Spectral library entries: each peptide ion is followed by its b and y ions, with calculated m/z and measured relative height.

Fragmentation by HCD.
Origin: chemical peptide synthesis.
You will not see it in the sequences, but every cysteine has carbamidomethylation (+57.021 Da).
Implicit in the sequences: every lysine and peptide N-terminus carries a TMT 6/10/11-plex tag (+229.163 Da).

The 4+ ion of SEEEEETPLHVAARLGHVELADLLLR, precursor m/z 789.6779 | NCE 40
Masse 175.1190, Int. 549 = y1+
Masse 288.2030, Int. 70 = y2+
Masse 317.2022, Int. 90 = b1+
Masse 401.2871, Int. 50 = y3+
Masse 446.2448, Int. 220 = b2+
Masse 471.7846, Int. 20 = y8++
Masse 514.3712, Int. 759 = y4+
Masse 575.2874, Int. 360 = b3+
Masse 589.8482, Int. 30 = y10++
Masse 628.3707, Int. 150 = y17+++
Masse 629.3981, Int. 90 = y5+
Masse 700.4352, Int. 150 = y6+
Masse 704.3300, Int. 649 = b4+
Masse 705.6938, Int. 20 = b17+++
Masse 705.8329, Int. 80 = b10++
Masse 752.9515, Int. 20 = y13++
Masse 755.3671, Int. 20 = b11++
Masse 781.7308, Int. 40 = b19+++
Masse 788.4701, Int. 100 = y14++
Masse 813.5193, Int. 240 = y7+
Masse 823.9886, Int. 639 = y15++
Masse 833.3726, Int. 799 = b5+
Masse 873.5229, Int. 739 = y16++
Masse 881.4468, Int. 30 = b22+++
Masse 942.0523, Int. 559 = y17++
Masse 942.5618, Int. 999 = y8+
Masse 962.4152, Int. 829 = b6+
Masse 998.5944, Int. 200 = y18++
Masse 1041.6302, Int. 210 = y9+
Masse 1047.1207, Int. 400 = y19++
Masse 1058.0370, Int. 30 = b17++
Masse 1063.4629, Int. 539 = b7+
Masse 1097.6445, Int. 50 = y20++
Masse 1160.5156, Int. 40 = b8+
Masse 1178.6892, Int. 70 = y10+
Masse 1235.7107, Int. 150 = y11+
Masse 1273.5997, Int. 230 = b9+
Masse 1348.7947, Int. 110 = y12+

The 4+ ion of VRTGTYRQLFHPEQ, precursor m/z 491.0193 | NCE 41
Masse 147.0764, Int. 904 = y1+
Masse 243.1735, Int. 155 = b2++
Masse 276.1190, Int. 155 = y2+
Masse 293.6974, Int. 24 = b3++
Masse 322.2081, Int. 24 = b4++
Masse 329.2386, Int. 131 = b1+
Masse 355.2119, Int. 309 = b7+++
Masse 372.7319, Int. 59 = b5++
Masse 373.1718, Int. 476 = y3+
Masse 397.8980, Int. 416 = b8+++
Masse 435.5927, Int. 511 = b9+++
Masse 454.2636, Int. 107 = b6++
Masse 484.6155, Int. 999 = b10+++
Masse 530.3018, Int. 963 = b11+++
Masse 532.3141, Int. 547 = b7++
Masse 596.3434, Int. 369 = b8++
Masse 652.8854, Int. 619 = b9++
Masse 726.4197, Int. 987 = b10++
Masse 794.9491, Int. 107 = b11++
Masse 907.5199, Int. 36 = b6+

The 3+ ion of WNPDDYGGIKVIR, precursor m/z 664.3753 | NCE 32
Masse 175.1190, Int. 190 = y1+
Masse 288.2030, Int. 20 = y2+
Masse 387.2714, Int. 20 = y3+
Masse 416.2495, Int. 110 = b1+
Masse 429.3103, Int. 10 = y5++
Masse 457.8211, Int. 20 = y6++
Masse 486.3318, Int. 30 = y7++
Masse 530.2924, Int. 170 = b2+
Masse 567.8635, Int. 999 = y8++
Masse 625.3770, Int. 380 = y9++
Masse 682.8904, Int. 20 = y10++
Masse 731.4168, Int. 240 = y11++
Masse 742.3721, Int. 180 = b4+
Masse 744.5293, Int. 20 = y4+
Masse 788.4382, Int. 200 = y12++
Masse 802.9273, Int. 100 = b10++
Masse 852.4615, Int. 130 = b11++
Masse 857.3991, Int. 460 = b5+
Masse 909.0035, Int. 180 = b12++
Masse 971.6563, Int. 30 = y7+
Masse 1020.4624, Int. 10 = b6+
Masse 1249.7466, Int. 20 = y9+
Masse 1461.8263, Int. 40 = y11+

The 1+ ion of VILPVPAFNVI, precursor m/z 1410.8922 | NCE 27
Masse 329.2386, Int. 130 = b1+
Masse 442.3227, Int. 290 = b2+
Masse 555.4067, Int. 819 = b3+
Masse 652.4595, Int. 100 = b4+
Masse 660.3715, Int. 350 = y6+
Masse 751.5280, Int. 999 = b5+
Masse 856.4927, Int. 180 = y8+
Masse 919.6178, Int. 80 = b7+
Masse 969.5768, Int. 70 = y9+
Masse 1066.6863, Int. 70 = b8+
Masse 1082.6609, Int. 20 = y10+
Masse 1180.7291, Int. 70 = b9+
Masse 1279.7976, Int. 110 = b10+

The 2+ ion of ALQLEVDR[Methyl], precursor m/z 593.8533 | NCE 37
Masse 189.1346, Int. 999 = y1+
Masse 301.2073, Int. 280 = b1+
Masse 304.1616, Int. 30 = y2+
Masse 403.2299, Int. 120 = y3+
Masse 414.2914, Int. 140 = b2+
Masse 532.2725, Int. 20 = y4+
Masse 542.3500, Int. 180 = b3+
Masse 645.3566, Int. 30 = y5+
Masse 655.4340, Int. 80 = b4+
Masse 773.4152, Int. 30 = y6+
Masse 784.4766, Int. 110 = b5+
Masse 883.5450, Int. 20 = b6+
Masse 886.4993, Int. 50 = y7+
Masse 998.5720, Int. 80 = b7+

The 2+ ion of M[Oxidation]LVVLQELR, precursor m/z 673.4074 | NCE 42
Masse 175.1190, Int. 829 = y1+
Masse 288.2030, Int. 999 = y2+
Masse 377.2056, Int. 120 = b1+
Masse 417.2456, Int. 50 = y3+
Masse 490.2897, Int. 90 = b2+
Masse 545.3042, Int. 80 = y4+
Masse 589.3581, Int. 140 = b3+
Masse 658.3882, Int. 100 = y5+
Masse 688.4265, Int. 140 = b4+
Masse 757.4567, Int. 150 = y6+
Masse 801.5106, Int. 40 = b5+
Masse 856.5251, Int. 160 = y7+
Masse 929.5692, Int. 20 = b6+
Masse 969.6091, Int. 200 = y8+

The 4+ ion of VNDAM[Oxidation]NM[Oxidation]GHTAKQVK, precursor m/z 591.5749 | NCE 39
Masse 329.2386, Int. 60 = b1+
Masse 376.2757, Int. 170 = y1+
Masse 423.9396, Int. 140 = y7+++
Masse 442.9468, Int. 40 = y8+++
Masse 443.2816, Int. 70 = b2+
Masse 475.3441, Int. 90 = y2+
Masse 480.8340, Int. 190 = y4++
Masse 491.9586, Int. 40 = y9+++
Masse 516.3525, Int. 519 = y5++
Masse 529.9729, Int. 30 = y10+++
Masse 558.3085, Int. 529 = b3+
Masse 566.8763, Int. 999 = y6++
Masse 602.6638, Int. 20 = y12+++
Masse 603.4027, Int. 100 = y3+
Masse 616.2735, Int. 20 = b9++
Masse 629.3456, Int. 390 = b4+
Masse 635.4058, Int. 280 = y7++
Masse 663.9165, Int. 519 = y8++
Masse 737.4342, Int. 50 = y9++
Masse 776.3810, Int. 100 = b5+
Masse 794.4557, Int. 40 = y10++
Masse 890.4240, Int. 60 = b6+

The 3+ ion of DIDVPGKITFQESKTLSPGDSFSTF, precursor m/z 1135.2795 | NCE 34
Masse 166.0863, Int. 60 = y1+
Masse 267.1339, Int. 90 = y2+
Masse 345.1971, Int. 300 = b1+
Masse 458.2812, Int. 100 = b2+
Masse 573.3082, Int. 999 = b3+
Masse 592.3580, Int. 260 = b7++
Masse 648.9000, Int. 180 = b8++
Masse 672.3766, Int. 360 = b4+
Masse 699.4238, Int. 140 = b9++
Masse 769.4293, Int. 20 = b5+
Masse 772.9581, Int. 80 = b10++
Masse 826.4508, Int. 30 = b6+
Masse 836.9874, Int. 90 = b11++
Masse 857.3676, Int. 260 = y8+
Masse 901.5087, Int. 180 = b12++
Masse 945.0247, Int. 50 = b13++
Masse 1123.6536, Int. 120 = b14++
Masse 1174.1775, Int. 100 = b15++
Masse 1183.7087, Int. 30 = b7+
Masse 1230.7195, Int. 110 = b16++
Masse 1274.2355, Int. 170 = b17++
Masse 1366.7310, Int. 70 = y21++
Masse 1408.7861, Int. 40 = b20++
Masse 1416.2653, Int. 40 = y22++
Masse 1602.8213, Int. 30 = y13+

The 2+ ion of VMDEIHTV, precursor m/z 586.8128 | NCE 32
Masse 110.0706, Int. 989 = H immonium
Masse 118.0863, Int. 10 = y1+
Masse 219.1339, Int. 120 = y2+
Masse 329.2386, Int. 50 = b1+
Masse 356.1928, Int. 200 = y3+
Masse 460.2791, Int. 30 = b2+
Masse 469.2769, Int. 30 = y4+
Masse 477.7495, Int. 619 = b6++
Masse 528.2733, Int. 480 = b7++
Masse 575.3060, Int. 250 = b3+
Masse 598.3195, Int. 10 = y5+
Masse 704.3486, Int. 689 = b4+
Masse 817.4327, Int. 999 = b5+
Masse 954.4916, Int. 40 = b6+

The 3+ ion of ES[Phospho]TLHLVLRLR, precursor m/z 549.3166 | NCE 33
Masse 175.1190, Int. 999 = y1+
Masse 222.6557, Int. 30 = y3++
Masse 279.1977, Int. 50 = y4++
Masse 288.2030, Int. 110 = y2+
Masse 328.7319, Int. 110 = y5++
Masse 359.2128, Int. 150 = b1+
Masse 385.2740, Int. 250 = y6++
Masse 439.2046, Int. 569 = b5++
Masse 444.3041, Int. 50 = y3+
Masse 453.8034, Int. 749 = y7++
Masse 495.7466, Int. 200 = b6++
Masse 510.3455, Int. 230 = y8++
Masse 526.2112, Int. 110 = b2+
Masse 545.2808, Int. 90 = b7++
Masse 557.3882, Int. 220 = y4+
Masse 560.8693, Int. 879 = y9++
Masse 627.2589, Int. 50 = b3+
Masse 656.4566, Int. 330 = y5+
Masse 679.8734, Int. 100 = b9++
Masse 736.4154, Int. 80 = b10++
Masse 740.3429, Int. 120 = b4+
Masse 769.5406, Int. 210 = y6+
Masse 877.4018, Int. 50 = b5+
Masse 906.5996, Int. 30 = y7+

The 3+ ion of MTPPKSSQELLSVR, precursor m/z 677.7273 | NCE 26
Masse 175.1190, Int. 440 = y1+
Masse 361.2107, Int. 370 = b1+
Masse 462.2584, Int. 400 = b2+
Masse 507.3145, Int. 130 = b5++
Masse 550.8306, Int. 100 = b6++
Masse 587.3875, Int. 230 = y5+
Masse 594.3466, Int. 90 = b7++
Masse 656.3639, Int. 150 = b4+
Masse 658.3759, Int. 150 = b8++
Masse 722.8972, Int. 490 = b9++
Masse 736.9354, Int. 90 = y11++
Masse 779.4392, Int. 350 = b10++
Masse 785.4617, Int. 999 = y12++
Masse 835.9855, Int. 709 = y13++
Masse 844.4887, Int. 50 = y7+
Masse 879.4973, Int. 200 = b12++
Masse 929.0314, Int. 220 = b13++
Masse 931.5208, Int. 80 = y8+
Masse 1018.5527, Int. 80 = y9+

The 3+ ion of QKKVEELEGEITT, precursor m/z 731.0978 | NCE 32
Masse 120.0655, Int. 154 = y1+
Masse 221.1132, Int. 403 = y2+
Masse 536.8759, Int. 19 = b3++
Masse 586.4102, Int. 38 = b4++
Masse 650.9315, Int. 77 = b5++
Masse 715.4527, Int. 154 = b6++
Masse 771.9948, Int. 77 = b7++
Masse 836.5161, Int. 134 = b8++
Masse 865.0268, Int. 134 = b9++
Masse 929.5481, Int. 999 = b10++
Masse 986.0901, Int. 173 = b11++
Masse 1036.6140, Int. 19 = b12++

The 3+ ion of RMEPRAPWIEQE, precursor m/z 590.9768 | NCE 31
Masse 148.0604, Int. 190 = y1+
Masse 193.6393, Int. 10 = b1++
Masse 276.1190, Int. 120 = y2+
Masse 323.6808, Int. 210 = b3++
Masse 386.2713, Int. 20 = b1+
Masse 450.2578, Int. 50 = b5++
Masse 485.7763, Int. 30 = b6++
Masse 517.3118, Int. 20 = b2+
Masse 627.3423, Int. 380 = b8++
Masse 646.3544, Int. 90 = b3+
Masse 683.8844, Int. 450 = b9++
Masse 748.4057, Int. 999 = b10++
Masse 812.4350, Int. 210 = b11++
Masse 1125.5687, Int. 50 = y9+